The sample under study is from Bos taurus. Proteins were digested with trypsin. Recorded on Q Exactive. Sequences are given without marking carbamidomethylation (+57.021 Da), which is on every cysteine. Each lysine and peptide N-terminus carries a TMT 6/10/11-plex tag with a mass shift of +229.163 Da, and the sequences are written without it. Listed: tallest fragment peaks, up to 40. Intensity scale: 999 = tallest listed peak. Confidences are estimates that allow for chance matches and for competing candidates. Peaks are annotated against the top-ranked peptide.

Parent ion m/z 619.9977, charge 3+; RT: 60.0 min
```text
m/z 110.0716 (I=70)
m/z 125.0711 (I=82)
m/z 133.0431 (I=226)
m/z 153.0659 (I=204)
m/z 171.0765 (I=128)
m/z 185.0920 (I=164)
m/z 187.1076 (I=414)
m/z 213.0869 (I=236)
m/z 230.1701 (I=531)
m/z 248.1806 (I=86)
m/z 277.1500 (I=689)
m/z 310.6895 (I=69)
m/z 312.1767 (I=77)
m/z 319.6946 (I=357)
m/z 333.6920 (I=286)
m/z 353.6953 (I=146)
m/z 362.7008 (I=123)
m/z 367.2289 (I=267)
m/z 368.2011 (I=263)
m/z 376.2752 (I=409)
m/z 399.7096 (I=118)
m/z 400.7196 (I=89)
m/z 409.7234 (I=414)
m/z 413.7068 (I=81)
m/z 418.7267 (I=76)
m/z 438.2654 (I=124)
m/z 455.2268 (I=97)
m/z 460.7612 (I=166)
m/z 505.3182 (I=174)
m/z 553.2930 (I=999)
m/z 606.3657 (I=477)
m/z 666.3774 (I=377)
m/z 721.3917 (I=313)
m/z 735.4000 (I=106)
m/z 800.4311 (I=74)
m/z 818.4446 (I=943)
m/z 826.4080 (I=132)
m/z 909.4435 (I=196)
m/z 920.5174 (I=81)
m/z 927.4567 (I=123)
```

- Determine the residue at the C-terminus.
  Lysine (K).

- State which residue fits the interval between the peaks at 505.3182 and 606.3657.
  That is a gap of 101.0475, so it matches threonine (T) (residue mass 101.0477).

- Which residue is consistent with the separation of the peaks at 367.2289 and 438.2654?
  Subtraction gives 71.0365, which matches the residue mass of alanine (A) (71.0371).

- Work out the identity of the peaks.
  376.28 y1, 505.32 y2, 606.37 y3, 721.39 y4, 818.44 y5, 409.72 y5²⁺, 367.23 b1, 438.27 b2, 553.29 b3, 277.15 b3²⁺, 666.38 b4, 333.69 b4²⁺, 826.41 b5, 413.71 b5²⁺, 927.46 b6, 800.43 y5-H2O, 400.72 y5-H2O²⁺, 909.44 b6-H2O, 455.23 b6-H2O²⁺, 185.09 PD-CO internal, 213.09 PD internal, 110.07 immonium H, 133.04 immonium C(cam), 230.17 intact tag

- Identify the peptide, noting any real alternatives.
  HADICTLPDTEK
Confidence in the match: 99%
Close rivals: n/a

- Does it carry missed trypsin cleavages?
  The peptide contains none.

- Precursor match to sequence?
  Using the theoretical m/z of 619.9975, one obtains an error of +0.3 ppm.